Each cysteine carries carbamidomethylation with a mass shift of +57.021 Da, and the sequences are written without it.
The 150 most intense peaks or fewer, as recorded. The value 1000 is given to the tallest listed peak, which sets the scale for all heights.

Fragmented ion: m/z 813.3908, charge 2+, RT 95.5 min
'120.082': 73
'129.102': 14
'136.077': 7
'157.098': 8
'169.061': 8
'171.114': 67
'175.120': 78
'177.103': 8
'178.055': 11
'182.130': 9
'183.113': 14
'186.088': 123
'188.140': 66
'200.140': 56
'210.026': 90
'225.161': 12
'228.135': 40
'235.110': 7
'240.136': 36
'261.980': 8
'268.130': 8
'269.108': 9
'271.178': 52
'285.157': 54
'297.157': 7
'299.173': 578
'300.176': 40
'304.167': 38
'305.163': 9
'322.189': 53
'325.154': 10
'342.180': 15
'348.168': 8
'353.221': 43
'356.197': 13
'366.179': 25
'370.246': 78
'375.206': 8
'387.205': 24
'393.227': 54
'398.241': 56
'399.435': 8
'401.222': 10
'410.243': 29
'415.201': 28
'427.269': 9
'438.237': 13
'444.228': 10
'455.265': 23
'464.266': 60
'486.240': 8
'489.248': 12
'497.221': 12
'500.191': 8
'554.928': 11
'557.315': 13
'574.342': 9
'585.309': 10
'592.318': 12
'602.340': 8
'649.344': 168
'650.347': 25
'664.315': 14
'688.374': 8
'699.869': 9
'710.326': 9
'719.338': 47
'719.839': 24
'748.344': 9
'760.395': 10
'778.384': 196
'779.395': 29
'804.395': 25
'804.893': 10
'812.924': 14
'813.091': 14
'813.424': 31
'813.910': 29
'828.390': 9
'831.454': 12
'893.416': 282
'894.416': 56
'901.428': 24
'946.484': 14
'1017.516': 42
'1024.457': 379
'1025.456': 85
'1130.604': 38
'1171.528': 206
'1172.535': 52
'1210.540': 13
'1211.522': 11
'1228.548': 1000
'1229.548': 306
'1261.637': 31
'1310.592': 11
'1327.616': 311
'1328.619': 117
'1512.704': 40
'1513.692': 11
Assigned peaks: 120.082 [imm(F)] | 129.102 [internal VG-CO] | 157.098 [internal VG] | 171.114 [b2] | 175.120 [y1] | 186.088 [internal GQ] | 200.140 [internal QV-CO] | 228.135 [internal QV] | 271.178 [a3] | 285.157 [internal GQV] | 299.173 [b3] | 300.176 [b3 M+1] | 304.167 [internal VGF] | 305.163 [y2-NH3] | 322.189 [y2] | 342.180 [internal GQVG] | 370.246 [a4] | 393.227 [y3] | 398.241 [b4] | 427.269 [a5] | 438.237 [b5-NH3] | 455.265 [b5] | 464.266 [y4] | 585.309 [b6-NH3] | 592.318 [y5] | 649.344 [y6] | 650.347 [y6 M+1] | 664.315 [y12++] | 719.338 [y13-H2O++] | 719.839 [y13-H2O++ M+1] | 748.344 [y14-NH3++] | 778.384 [y7] | 779.395 [y7 M+1] | 804.395 [prec-H2O++] | 804.893 [prec-H2O++ M+1] | 893.416 [y8] | 894.416 [y8 M+1] | 1024.457 [y9] | 1025.456 [y9 M+1] | 1171.528 [y10] | 1172.535 [y10 M+1] | 1210.540 [y11-H2O] | 1211.522 [y11-NH3] | 1228.548 [y11] | 1229.548 [y11 M+1] | 1310.592 [y12-NH3] | 1327.616 [y12] | 1328.619 [y12 M+1] | 1512.704 [y14]
Top hit: IGQVGFMDEGQAAFR
P(correct): 0.99
Other candidates: none in contention
PTMs: none
Formula: C71H108N20O22S
Precursor error: +0.2 ppm
Share of listed intensity explained: 85%
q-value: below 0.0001
Measured neutral mass: 1624.767 Da
Probable second peptide in the scan: LDHMLADAGGMQLVR/2 at m/z 813.91, with 366.179 [b3] | 497.221 [b4] | 831.454 [y8] | 946.484 [y9] | 1017.516 [y10] | 1130.604 [y11]

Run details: Digestion of the proteins employed trypsin. The peptides were measured on Q Exactive.